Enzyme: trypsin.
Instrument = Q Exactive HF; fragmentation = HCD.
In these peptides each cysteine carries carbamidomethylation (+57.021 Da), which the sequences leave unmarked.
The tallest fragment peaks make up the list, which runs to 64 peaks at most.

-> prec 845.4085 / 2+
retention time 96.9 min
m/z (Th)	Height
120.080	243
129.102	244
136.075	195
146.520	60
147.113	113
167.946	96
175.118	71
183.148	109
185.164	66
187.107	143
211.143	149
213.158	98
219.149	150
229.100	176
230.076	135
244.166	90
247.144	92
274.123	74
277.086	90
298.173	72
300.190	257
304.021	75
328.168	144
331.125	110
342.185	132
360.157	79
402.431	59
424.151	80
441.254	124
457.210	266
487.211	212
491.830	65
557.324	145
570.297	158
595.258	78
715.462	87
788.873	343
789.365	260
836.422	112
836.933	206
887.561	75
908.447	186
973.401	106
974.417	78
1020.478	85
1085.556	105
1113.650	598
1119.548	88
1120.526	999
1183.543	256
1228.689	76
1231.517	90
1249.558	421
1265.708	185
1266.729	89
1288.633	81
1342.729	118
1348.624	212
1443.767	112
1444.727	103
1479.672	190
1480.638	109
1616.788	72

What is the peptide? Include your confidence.
#1 IPMVEPDFTEELNR 99%

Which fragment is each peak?
120.080 is immonium F, 175.118 is y1, 183.148 is a2, 211.143 is b2, 328.168 is internal PMV, 342.185 is b3, 360.157 is internal MVE, 441.254 is b4, 457.210 is internal PMVE, 570.297 is b5, 788.873 is y13^2, 836.422 is prec-H2O^2, 908.447 is y7, 1120.526 is y9, 1249.558 is y10, 1348.624 is y11, 1479.672 is y12

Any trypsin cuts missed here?
Zero missed sites.

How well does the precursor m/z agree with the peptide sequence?
Compared with the calculated m/z (845.4113), the error amounts to -3.3 ppm.